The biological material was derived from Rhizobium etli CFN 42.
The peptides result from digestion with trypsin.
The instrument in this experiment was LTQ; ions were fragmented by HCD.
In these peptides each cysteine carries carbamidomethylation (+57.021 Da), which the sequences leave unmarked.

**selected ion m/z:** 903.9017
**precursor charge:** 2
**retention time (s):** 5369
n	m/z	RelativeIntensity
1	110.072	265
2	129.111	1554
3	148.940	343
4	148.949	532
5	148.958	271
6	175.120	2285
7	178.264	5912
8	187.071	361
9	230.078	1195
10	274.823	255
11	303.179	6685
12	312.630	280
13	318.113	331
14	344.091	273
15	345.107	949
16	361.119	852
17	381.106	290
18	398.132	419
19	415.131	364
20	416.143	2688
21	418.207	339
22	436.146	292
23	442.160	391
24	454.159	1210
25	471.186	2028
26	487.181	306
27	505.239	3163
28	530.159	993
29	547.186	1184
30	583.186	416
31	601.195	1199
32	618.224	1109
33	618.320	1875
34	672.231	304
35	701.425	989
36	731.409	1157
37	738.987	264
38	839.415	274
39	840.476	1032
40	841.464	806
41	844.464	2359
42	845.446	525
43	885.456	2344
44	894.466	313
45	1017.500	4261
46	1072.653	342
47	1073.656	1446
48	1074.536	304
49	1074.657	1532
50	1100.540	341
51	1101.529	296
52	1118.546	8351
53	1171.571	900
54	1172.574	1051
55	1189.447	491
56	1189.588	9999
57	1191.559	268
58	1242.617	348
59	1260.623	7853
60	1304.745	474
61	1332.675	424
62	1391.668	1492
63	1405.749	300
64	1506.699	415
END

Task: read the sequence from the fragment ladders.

For precursor m/z 903.9017 and charge 2+: neutral mass 1805.789 Da.

Here is the y series, read from the C-terminus and starting from water plus a proton (19.018):
y1 175.120: +156.102 = R
y2 303.179: +128.059 = Q
y3 418.207: +115.028 = D
y4 505.239: +87.032 = S
y5 618.320: +113.081 = L/I
y6 731.409: +113.089 = L/I
y7 845.446: +114.037 = N
y9 1017.500: +172.054 = a gap that fits D + G (order open)
y10 1118.546: +101.046 = T
y11 1189.588: +71.042 = A
y12 1260.623: +71.035 = A
y13 1391.668: +131.045 = M
y14 1506.699: +115.031 = D
Difference between MH+ and the last y ion: 300.10 = a gap of unknown composition

The b ladder begins at 1.007 (a proton) and is read from the N-terminus:
b(n) 187.071: +186.064 = a gap that fits W, or A + D, or E + G (order open)
b(n) 416.143: +229.072 = a gap that fits D + N (order open)
b(n) 547.186: +131.043 = M
b(n) 618.224: +71.038 = A

Across the two ladders, b 187.071 to the complement of y 1506.699: 114.03 = N

Together the steps give <186.064>NDMAAT<172.054>NLLSDQR, with each open stretch written as its mass. Leu and Ile weigh the same, so both are written L.

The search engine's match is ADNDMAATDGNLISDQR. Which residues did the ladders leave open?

186.064 = AD (calculated 186.064)
172.054 = DG (calculated 172.048)
Its calculated mass is 1805.785 Da, and the precursor gives 1805.789.

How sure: near certain, 99%
Fragment ions: 175.12 [y1]; 303.18 [y2]; 418.21 [y3]; 505.24 [y4]; 618.32 [y5]; 731.41 [y6]; 845.45 [y7]; 1017.50 [y9]; 1118.55 [y10]; 1189.59 [y11]; 1260.62 [y12]; 1391.67 [y13]; 1506.70 [y14]; 187.07 [b2]; 416.14 [b4]; 547.19 [b5]; 618.22 [b6]; 885.46 [y8-NH3]; 1100.54 [y10-H2O]; 1101.53 [y10-NH3]; 1171.57 [y11-H2O]; 1242.62 [y12-H2O]; 398.13 [b4-H2O]; 530.16 [b5-NH3]; 601.20 [b6-NH3]; 672.23 [b7-NH3]; 230.08 [int DN]; 318.11 [int DMA]; 345.11 [int DND]; 361.12 [int NDM]; 1172.57 [y11-H2O M+1]